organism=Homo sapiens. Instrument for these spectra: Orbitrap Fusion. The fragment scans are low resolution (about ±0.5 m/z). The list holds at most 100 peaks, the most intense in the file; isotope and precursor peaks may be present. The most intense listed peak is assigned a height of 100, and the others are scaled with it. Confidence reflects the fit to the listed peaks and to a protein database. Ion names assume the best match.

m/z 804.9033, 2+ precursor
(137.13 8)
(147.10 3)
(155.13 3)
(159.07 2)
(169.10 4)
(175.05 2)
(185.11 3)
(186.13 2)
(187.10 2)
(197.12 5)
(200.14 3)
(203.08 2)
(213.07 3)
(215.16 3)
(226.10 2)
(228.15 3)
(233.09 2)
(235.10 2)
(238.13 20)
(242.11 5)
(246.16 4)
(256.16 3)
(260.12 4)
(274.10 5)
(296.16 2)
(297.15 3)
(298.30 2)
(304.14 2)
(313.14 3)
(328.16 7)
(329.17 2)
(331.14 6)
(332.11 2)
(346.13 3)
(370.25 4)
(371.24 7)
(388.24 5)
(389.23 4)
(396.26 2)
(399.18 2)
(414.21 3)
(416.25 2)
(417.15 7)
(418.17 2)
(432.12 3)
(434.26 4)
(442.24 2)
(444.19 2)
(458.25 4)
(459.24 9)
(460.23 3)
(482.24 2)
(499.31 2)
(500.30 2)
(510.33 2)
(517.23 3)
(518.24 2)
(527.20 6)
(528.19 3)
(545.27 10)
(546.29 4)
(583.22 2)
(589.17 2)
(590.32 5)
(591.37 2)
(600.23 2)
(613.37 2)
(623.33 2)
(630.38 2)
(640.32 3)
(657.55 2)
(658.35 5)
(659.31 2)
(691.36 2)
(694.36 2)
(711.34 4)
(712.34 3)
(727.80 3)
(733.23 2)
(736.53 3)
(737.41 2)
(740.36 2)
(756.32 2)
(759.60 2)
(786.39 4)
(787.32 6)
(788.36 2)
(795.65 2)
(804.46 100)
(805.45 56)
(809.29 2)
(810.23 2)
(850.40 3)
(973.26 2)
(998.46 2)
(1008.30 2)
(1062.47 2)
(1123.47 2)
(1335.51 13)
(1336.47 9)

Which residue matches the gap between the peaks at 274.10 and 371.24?
Observed 97.14, residue mass 97.05, matched to proline (P).

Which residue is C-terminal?
Lysine, i.e. K.

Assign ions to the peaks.
- 137.13: y1-18
- 155.13: y1
- 242.11: y2
- 246.16: a2
- 256.16: b2-18
- 274.10: b2
- 371.24: b3
- 389.23: y3
- 458.25: a4
- 518.24: y4
- 545.27: a5
- 589.17: y5
- 850.40: y7
- 1123.47: y10
- 1335.51: y12
- 1336.47: y12 13C

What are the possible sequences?
K[Label:13C(6)15N(2)]HPDSSVNFAEFSK[Label:13C(6)15N(2)] (99%)

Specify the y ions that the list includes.
y1, y2, y3, y4, y5, y7, y10 and y12.

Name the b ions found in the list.
b2 and b3.

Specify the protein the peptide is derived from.
High mobility group protein B2 (HMGB2, P26583), residues 30 to 43.

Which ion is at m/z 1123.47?
That's y10 at m/z 1123.47, in other words the last 10 residues (SSVNFAEFSK), charge 1+.